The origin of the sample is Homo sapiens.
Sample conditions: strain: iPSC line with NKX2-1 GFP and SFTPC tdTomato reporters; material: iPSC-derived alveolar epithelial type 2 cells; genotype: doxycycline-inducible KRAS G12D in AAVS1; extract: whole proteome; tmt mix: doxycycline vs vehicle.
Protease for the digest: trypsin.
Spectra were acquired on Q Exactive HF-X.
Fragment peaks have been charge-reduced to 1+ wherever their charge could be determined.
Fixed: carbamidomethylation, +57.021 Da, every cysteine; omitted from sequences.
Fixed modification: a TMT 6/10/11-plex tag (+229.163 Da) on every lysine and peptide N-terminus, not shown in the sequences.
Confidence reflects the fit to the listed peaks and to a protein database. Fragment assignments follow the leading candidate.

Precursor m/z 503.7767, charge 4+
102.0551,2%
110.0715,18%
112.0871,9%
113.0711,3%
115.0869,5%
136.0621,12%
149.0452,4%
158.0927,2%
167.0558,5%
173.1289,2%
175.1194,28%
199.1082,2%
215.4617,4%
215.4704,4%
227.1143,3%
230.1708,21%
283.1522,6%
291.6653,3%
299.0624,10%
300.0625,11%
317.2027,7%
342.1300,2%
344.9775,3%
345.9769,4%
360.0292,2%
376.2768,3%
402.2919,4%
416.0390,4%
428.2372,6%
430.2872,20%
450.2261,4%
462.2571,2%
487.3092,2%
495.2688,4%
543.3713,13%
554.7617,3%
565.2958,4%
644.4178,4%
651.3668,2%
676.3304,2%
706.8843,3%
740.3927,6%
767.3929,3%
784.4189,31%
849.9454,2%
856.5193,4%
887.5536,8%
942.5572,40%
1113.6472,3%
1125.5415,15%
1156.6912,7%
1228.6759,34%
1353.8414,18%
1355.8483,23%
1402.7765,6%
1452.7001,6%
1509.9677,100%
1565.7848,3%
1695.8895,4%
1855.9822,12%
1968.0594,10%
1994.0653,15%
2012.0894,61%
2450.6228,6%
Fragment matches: 175.1194 y1 +R, 291.6653 y4++ +HNR, 784.4189 y6 +TT, 450.2261 y7++ +D, 1125.5415 y9 +PE, 1695.8895 y14, 317.2027 b1 +S, 430.2872 b2 +L, 543.3713 b3 +L, 644.4178 b4 +T, 887.5536 b6 +SR, 1113.6472 b8 +PE, 1228.6759 b9 +D, 158.0927 y1-NH3, 428.2372 y3-NH3, 565.2958 y4-NH3, 283.1522 y4-NH3++, 767.3929 y6-NH3, 554.7617 y9-NH3++, 676.3304 y11-NH3++, 1452.7001 y12-NH3, 1565.7848 y13-NH3, 706.8843 b11-H2O++, 402.2919 a2, 2012.0894 precursor, 342.1300 int PED, 102.0551 immonium E, 110.0715 immonium H, 112.0871 immonium R-NH3, 230.1708 cleaved tag
Proposed peptide: SLLTSRPEDTTHNRR
Estimated probability: 0.99
Formula: C80[13C]4H143N28[15N]O28
Cleavages seen: 9 of 14
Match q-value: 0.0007
Protein's organism: Homo sapiens
Order not fixed by the main ion series: S5-R6, P7-E8, H12-R14